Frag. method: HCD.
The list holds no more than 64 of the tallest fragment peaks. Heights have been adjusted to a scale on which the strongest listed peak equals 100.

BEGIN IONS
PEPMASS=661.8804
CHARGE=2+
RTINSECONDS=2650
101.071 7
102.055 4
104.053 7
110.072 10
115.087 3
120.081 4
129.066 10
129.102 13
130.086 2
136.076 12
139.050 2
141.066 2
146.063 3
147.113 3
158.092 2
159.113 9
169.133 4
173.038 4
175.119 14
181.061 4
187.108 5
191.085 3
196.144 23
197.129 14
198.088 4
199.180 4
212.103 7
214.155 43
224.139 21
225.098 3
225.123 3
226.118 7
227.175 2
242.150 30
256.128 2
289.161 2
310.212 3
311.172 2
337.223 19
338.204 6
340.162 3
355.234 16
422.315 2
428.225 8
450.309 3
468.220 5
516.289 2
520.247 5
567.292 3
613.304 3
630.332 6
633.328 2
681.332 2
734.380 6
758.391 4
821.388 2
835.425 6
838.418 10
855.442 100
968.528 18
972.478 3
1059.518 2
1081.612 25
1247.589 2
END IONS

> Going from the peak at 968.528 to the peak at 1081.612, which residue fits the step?
A gap of 113.084 fits leucine or isoleucine (L/I), residue mass 113.084.

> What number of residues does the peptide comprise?
It has 11 residues.

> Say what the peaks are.
| m/z | ion |
|---|---|
| 175.119 | y1 +R |
| 289.161 | y2 +N |
| 516.289 | y4 +QV |
| 630.332 | y5 +N |
| 758.391 | y6 +Q |
| 855.442 | y7 +P |
| 428.225 | y7^2 |
| 968.528 | y8 +I |
| 1081.612 | y9 +I |
| 242.150 | b2 +QI |
| 355.234 | b3 +I |
| 158.092 | y1-NH3 |
| 613.304 | y5-NH3 |
| 838.418 | y7-NH3 |
| 224.139 | b2-H2O |
| 225.123 | b2-NH3 |
| 337.223 | b3-H2O |
| 338.204 | b3-NH3 |
| 450.309 | b4-H2O |
| 101.071 | a1 |
| 214.155 | a2 |
| 199.180 | internal II-CO |
| 226.118 | internal PQ |
| 227.175 | internal II |
| 340.162 | internal PQN |
| 468.220 | internal PQNQ |
| 567.292 | internal PQNQV |
| 681.332 | internal PQNQVN |

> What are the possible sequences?
QIIIPQNQVNR (high, 99%)

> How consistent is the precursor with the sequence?
m/z (calc) = 661.8806; error = -0.3 ppm.